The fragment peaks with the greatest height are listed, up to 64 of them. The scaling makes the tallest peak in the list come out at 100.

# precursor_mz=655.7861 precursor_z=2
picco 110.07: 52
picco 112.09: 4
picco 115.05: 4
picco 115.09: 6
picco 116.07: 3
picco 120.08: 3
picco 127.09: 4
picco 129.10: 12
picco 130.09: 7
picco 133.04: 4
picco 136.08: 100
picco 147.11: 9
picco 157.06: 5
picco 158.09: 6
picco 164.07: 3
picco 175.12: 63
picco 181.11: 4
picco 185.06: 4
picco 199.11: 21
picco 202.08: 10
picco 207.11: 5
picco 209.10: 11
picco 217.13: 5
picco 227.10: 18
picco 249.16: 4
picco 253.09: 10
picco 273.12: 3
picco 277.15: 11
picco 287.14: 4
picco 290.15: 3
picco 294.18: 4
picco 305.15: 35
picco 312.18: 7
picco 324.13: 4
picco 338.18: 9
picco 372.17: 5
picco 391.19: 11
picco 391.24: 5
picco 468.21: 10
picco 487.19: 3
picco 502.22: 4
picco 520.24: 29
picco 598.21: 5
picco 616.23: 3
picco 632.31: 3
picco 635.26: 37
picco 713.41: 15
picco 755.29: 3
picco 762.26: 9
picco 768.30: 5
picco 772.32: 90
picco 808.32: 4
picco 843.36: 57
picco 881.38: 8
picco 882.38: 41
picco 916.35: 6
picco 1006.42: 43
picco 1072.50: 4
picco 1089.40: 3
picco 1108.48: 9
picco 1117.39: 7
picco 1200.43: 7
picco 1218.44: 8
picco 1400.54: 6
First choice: (fo)-YIYAHDETDR
Reliability: 0.85
Chemical formula: C57H79N15O21
Calculated monoisotopic mass: 1309.5575 Da
Share of listed intensity explained: 68%
Cleavages seen: 8 of 9
Observed mass: 1309.558 Da
Fragment annotation: 110.07 -> imm H | 112.09 -> imm R-NH3 | 136.08 -> imm Y | 158.09 -> y1-NH3 | 164.07 -> a1 | 175.12 -> y1 | 181.11 -> int AH-CO | 209.10 -> int AH | 253.09 -> int HD | 273.12 -> y2-NH3 | 277.15 -> a2 | 287.14 -> b2-H2O | 290.15 -> y2 | 305.15 -> b2 | 324.13 -> int AHD | 372.17 -> int YAH | 391.19 -> y3 | 468.21 -> b3 | 487.19 -> int YAHD | 502.22 -> y4-H2O | 520.24 -> y4 | 635.26 -> y5 | 755.29 -> y6-NH3 | 772.32 -> y6 | 843.36 -> y7 | 1006.42 -> y8

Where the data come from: The study covers Spodoptera frugiperda and Trichoplusia ni. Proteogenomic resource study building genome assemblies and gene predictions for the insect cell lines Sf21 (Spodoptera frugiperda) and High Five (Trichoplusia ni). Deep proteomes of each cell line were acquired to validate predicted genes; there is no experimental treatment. Digestion was done with trypsin. Peaks come from MaxQuant's processed lists, in which most multiply charged fragments are given as 1+.